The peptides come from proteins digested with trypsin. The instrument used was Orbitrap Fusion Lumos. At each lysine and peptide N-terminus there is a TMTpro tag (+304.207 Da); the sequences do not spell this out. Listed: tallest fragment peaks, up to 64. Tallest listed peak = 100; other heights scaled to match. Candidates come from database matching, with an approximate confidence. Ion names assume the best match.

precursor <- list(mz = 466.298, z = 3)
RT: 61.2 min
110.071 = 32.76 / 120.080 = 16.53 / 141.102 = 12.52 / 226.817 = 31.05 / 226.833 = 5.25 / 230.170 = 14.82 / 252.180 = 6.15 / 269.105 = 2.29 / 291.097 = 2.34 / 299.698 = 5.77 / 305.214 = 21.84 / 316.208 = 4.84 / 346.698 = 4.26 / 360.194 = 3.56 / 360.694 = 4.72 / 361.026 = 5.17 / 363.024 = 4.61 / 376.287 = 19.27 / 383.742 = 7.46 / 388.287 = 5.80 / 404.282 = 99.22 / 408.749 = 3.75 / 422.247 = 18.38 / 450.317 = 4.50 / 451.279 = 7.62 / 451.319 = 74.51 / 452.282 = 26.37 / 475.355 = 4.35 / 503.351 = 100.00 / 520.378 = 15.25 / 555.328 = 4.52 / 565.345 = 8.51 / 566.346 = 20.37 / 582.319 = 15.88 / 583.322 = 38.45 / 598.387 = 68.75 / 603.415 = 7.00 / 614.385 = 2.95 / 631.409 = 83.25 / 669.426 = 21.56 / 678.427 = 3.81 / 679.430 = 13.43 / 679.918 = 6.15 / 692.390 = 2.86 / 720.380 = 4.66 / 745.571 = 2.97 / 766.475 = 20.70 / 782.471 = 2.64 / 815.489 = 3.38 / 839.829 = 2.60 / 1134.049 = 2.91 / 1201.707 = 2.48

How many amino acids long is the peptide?
A total of 7 residues.

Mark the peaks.
451.319 is y1 +K | 598.387 is y2 +F | 299.698 is y2 2+ | 669.426 is y3 +A | 766.475 is y4 +P | 383.742 is y4 2+ | 404.282 is b1 +V | 503.351 is b2 +V | 631.409 is b3 +Q | 614.385 is b3-NH3 | 782.471 is b5-NH3 | 376.287 is a1 | 475.355 is a2 | 603.415 is a3 | 120.080 is imm(F) | 305.214 is intact tag

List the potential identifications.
{"VVQPAFK": "secure, 99%"}